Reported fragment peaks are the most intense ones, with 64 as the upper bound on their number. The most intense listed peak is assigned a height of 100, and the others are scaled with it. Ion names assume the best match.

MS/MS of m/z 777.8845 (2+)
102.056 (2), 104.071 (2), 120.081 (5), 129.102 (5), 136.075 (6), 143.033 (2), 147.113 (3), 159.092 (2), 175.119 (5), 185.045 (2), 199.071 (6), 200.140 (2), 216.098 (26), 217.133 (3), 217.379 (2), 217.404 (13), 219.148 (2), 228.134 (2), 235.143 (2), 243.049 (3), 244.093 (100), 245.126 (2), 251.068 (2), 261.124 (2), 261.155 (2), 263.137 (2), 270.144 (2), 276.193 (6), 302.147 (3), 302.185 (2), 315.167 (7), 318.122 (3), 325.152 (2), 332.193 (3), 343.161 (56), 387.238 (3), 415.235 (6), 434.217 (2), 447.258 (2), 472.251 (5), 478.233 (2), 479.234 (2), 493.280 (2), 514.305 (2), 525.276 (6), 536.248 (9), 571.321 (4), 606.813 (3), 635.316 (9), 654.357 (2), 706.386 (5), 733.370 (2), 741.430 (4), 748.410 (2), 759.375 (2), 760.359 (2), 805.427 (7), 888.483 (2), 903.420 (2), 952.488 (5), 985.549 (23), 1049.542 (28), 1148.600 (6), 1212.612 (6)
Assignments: {"y1": 147.113, "y2": 261.155, "y3": 332.193, "y4": 479.234, "y5": 536.248, "y6": 635.316, "y7": 748.410, "y8": 805.427, "y9": 952.488, "y10": 1049.542, "y10^2+": 525.276, "y11": 1212.612, "y11^2+": 606.813, "b2": 244.093, "b3": 343.161, "y1-18": 129.102, "y5-64": 472.251, "y6-64": 571.321, "y8-64": 741.430, "y10-64": 985.549, "y10-64^2+": 493.280, "b3-18": 325.152, "a2": 216.098, "a3": 315.167, "int(PF-28)": 217.133, "int(VY-28)": 235.143, "int(PF)": 245.126, "int(YP)": 261.124, "int(VY)": 263.137, "int(PFG)": 302.147, "int(PFGI)": 415.235, "int(PFGIV)": 514.305, "immonium E": 102.056, "immonium F": 120.081, "immonium Y": 136.075}
Rank 1: [+57.0215]-GEVYPFGIVGM[+15.9949]ANK [0.45]; alternatively GE[+57.0215]VYPFGIVGM[+15.9949]ANK [0.25]; alternatively another sequence or form [0.30]
Measured neutral mass: 1553.754 Da

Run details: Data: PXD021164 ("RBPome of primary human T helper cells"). The sample was taken from Homo sapiens. Sample details: material: CD4+ T helper cells (TH0 culture); treatment: UV crosslinking; extract: oligo-dT RNA interactome capture eluate, RNase treated. The proteins had been digested by trypsin. MS/MS on Q Exactive HF, fragmentation by HCD.